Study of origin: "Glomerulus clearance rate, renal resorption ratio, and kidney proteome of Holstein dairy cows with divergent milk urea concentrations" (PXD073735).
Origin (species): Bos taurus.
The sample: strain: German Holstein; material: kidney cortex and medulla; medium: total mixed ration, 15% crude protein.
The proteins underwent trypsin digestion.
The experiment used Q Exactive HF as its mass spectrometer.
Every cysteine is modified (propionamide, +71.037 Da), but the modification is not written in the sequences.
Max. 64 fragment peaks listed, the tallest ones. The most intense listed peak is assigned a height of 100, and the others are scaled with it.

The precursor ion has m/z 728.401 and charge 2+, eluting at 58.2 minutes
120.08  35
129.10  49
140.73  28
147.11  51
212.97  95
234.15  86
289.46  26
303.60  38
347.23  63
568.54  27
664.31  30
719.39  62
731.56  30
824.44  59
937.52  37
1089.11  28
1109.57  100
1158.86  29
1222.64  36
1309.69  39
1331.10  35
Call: LGWVRPDLGDLSK (90%)
Modifications: none | Molecular formula: C66H106N18O19 | Intensity explained: 59% | Bonds covered: 5 of 12 | From protein: NADH dehydrogenase [ubiquinone] 1 alpha subcomplex subunit 8 (NDUFA8, P42029) | Residues: 115-127 | Neutral mass: 1454.787 Da | Order not shown by the fragments: L1-D7, G9-D10
Interpreted peaks: 147.11 [y1] | 234.15 [y2] | 347.23 [y3] | 824.44 [b7] | 937.52 [b8] | 1109.57 [b10] | 1222.64 [b11] | 1309.69 [b12] | 129.10 [y1-18] | 719.39 [precursor-18^2]